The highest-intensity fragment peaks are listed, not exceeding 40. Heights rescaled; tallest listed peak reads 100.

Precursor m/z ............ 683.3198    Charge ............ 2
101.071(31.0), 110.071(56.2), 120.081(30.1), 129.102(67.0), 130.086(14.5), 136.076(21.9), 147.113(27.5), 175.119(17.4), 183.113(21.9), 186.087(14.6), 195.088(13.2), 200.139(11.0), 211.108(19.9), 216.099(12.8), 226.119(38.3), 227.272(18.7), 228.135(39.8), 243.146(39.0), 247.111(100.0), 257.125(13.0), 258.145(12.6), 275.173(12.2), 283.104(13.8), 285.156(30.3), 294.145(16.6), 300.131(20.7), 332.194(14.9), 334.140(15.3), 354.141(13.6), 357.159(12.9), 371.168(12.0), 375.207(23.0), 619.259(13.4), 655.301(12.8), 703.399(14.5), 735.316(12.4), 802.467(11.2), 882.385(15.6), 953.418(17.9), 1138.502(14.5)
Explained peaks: y2 at 247.11; b2 at 228.14; Imm-Q at 101.07; b3 at 285.16; Imm-F at 120.08; y3 at 375.21; internal-NGQ at 300.13; b2-NH3 at 211.11; y8 at 953.42; y7 at 882.39; internal-AFD at 334.14; y10 at 1138.50; internal-GQA at 257.13; y6 at 735.32; internal-NGQA at 371.17; a2 at 200.14
Top hit: INGQAFDMNKPM [confident]
PTMs: none; Calculated mass: 1364.6217 Da; Error: +2.5 ppm; Termini: one end was not made by the enzyme

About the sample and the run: Proteins were subjected to digestion with trypsin. The data were collected using HCD fragmentation.